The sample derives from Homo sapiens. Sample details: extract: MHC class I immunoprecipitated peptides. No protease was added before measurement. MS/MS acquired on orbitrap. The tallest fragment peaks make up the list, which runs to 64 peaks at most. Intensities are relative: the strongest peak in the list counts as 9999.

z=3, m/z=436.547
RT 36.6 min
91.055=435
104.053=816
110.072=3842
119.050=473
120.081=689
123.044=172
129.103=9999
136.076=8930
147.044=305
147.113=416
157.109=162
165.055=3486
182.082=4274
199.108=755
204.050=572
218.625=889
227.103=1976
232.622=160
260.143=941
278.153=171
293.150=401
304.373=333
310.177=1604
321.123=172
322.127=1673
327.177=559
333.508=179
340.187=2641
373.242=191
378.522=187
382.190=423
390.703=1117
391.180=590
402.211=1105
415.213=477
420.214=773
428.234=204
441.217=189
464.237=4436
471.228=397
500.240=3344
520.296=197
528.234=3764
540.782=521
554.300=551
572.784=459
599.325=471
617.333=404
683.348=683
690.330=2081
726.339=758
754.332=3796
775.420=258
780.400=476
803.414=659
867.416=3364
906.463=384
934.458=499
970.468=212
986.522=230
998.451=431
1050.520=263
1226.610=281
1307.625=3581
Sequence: RSM(ox)HPELMKY [0.99]
Modifications: oxidation on M3; Formula: C56H90N16O16S2; Matched intensity: 70%; Bonds covered: 7 of 9; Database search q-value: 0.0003
Peak assignments: 182.082 (y1); 310.177 (y2); 441.217 (y3); 554.300 (y4); 683.348 (y5); 780.400 (y6); 390.703 (y6++); 391.180 (b3); 528.234 (b4); 754.332 (b6); 867.416 (b7); 998.451 (b8); 293.150 (y2-NH3); 382.190 (y6-NH3++); 327.177 (b3-CH4SO); 464.237 (b4-CH4SO); 690.330 (b6-CH4SO); 803.414 (b7-CH4SO); 934.458 (b8-CH4SO); 500.240 (a4); 726.339 (a6); 970.468 (a8); 415.213 (precursor-CH4SO+++); 1307.625 (precursor); 199.108 (internal-PE-CO); 227.103 (internal-PE); 260.143 (internal-MK); 340.187 (internal-PEL); 471.228 (internal-PELM); 599.325 (internal-PELMK); 104.053 (immonium M); 110.072 (immonium H); 136.076 (immonium Y)